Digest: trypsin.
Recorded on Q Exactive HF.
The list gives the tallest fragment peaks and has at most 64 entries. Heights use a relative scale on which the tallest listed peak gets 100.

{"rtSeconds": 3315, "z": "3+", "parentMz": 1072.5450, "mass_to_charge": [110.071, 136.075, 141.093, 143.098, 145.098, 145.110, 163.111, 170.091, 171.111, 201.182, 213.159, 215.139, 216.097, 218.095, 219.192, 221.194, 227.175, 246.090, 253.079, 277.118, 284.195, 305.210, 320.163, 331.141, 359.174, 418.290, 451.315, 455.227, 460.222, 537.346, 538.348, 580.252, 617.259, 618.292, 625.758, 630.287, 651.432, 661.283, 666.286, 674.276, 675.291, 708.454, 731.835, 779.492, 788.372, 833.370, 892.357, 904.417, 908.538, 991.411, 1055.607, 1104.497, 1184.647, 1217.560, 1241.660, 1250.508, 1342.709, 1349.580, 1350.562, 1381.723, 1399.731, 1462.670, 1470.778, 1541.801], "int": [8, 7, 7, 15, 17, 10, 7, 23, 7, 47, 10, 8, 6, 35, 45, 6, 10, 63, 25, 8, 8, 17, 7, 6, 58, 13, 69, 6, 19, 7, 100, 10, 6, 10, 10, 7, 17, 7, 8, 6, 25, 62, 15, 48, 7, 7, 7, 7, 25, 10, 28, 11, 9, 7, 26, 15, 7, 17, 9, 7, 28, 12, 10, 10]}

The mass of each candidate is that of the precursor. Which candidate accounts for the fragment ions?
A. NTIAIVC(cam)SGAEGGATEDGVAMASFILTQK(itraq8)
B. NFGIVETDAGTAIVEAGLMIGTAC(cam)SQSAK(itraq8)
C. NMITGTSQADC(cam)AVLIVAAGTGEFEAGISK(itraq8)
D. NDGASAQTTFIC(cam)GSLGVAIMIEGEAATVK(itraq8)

(C)

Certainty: 99%
Explained peaks:
  538.348 y(2)
  451.315 y(1)
  246.090 b(2)
  708.454 y(4)
  359.174 b(3)
  779.492 y(5)
  218.095 a(2)
  1055.607 y(7)
  1399.731 y(11)
  1241.660 y(9)
  908.538 y(6)
  460.222 b(4)
  651.432 y(3)
  305.210 intact tag
  1349.580 b(13)
  1250.508 b(12)
  1462.670 b(14)
  1541.801 y(13)
  618.292 b(6)
  1470.778 y(12)
  227.175 int(LI)
  213.159 int(VL)
  1184.647 y(8)
  284.195 int(AVL)
  215.139 int(IT)
  277.118 int(EF)
  171.111 int(AV)
  1342.709 y(10)
  1381.723 y(11)-18
  833.370 b(8)
  904.417 b(9)
  216.097 int(SQ)
  331.141 int(C(cam)AV)